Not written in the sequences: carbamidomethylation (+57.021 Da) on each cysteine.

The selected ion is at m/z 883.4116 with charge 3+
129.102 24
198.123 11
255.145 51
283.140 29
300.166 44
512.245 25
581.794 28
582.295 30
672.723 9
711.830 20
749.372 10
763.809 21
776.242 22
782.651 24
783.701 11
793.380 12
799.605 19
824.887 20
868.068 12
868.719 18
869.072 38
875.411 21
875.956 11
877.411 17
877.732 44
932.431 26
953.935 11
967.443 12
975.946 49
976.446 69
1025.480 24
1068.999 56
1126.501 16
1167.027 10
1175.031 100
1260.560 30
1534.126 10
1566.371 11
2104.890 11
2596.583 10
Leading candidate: KGNPDSVSNTPEMEQRETTSSTPR
Confidence in the match: near certain
Modified residues: none; Chemical formula: C105H174N34O44S; Mass error: -0.5 ppm; Explained intensity: 71%; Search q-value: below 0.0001; Protein: Nuclear valosin-containing protein-like (NVL, O15381); Observed mass: 2647.213 Da
Assigned peaks: 255.145 = y2-NH3, 283.140 = b3-NH3, 300.166 = b3, 512.245 = b5, 581.794 = y10²⁺, 582.295 = y10²⁺ 13C, 711.830 = y12²⁺, 749.372 = y7, 824.887 = y14²⁺, 875.411 = y15²⁺, 877.411 = precursor-H2O³⁺, 877.732 = precursor-NH3³⁺, 932.431 = y16²⁺, 967.443 = y17-NH3²⁺, 975.946 = y17²⁺, 976.446 = y17²⁺ 13C, 1025.480 = y18²⁺, 1068.999 = y19²⁺, 1126.501 = y20²⁺, 1175.031 = y21²⁺, 1260.560 = y23²⁺

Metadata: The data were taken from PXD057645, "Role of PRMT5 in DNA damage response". Taxonomy: Homo sapiens. Conditions of this sample: treatment: untreated. The proteins underwent trypsin digestion. Measured on Orbitrap Exploris 240 (HCD).